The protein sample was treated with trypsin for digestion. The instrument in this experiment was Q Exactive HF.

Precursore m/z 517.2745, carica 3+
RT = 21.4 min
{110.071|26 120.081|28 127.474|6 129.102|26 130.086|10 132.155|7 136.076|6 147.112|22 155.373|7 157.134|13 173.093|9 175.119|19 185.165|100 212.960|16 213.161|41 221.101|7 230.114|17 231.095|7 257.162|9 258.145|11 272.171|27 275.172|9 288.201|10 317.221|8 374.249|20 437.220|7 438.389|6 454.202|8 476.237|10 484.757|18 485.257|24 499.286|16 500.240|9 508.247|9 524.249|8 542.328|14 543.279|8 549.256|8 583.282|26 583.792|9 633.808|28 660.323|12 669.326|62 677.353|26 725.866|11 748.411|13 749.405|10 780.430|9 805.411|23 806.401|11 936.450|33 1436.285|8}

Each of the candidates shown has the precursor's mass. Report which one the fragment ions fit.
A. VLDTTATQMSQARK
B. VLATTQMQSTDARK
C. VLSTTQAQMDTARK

VLATTQMQSTDARK, option B. Matching b and y ions: 5 for A, 10 for B and 5 for C.

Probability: 90%
Peak assignments:
129.102  y1-H2O
130.086  y1-NH3
147.112  y1
173.093  internal AT
185.165  a2
213.161  b2
230.114  internal TQ
374.249  y3
524.249  y9-NH3++
583.282  y10++
633.808  y11++
660.323  y6-NH3
669.326  y12++
677.353  y6
725.866  y13++
805.411  y7
936.450  y8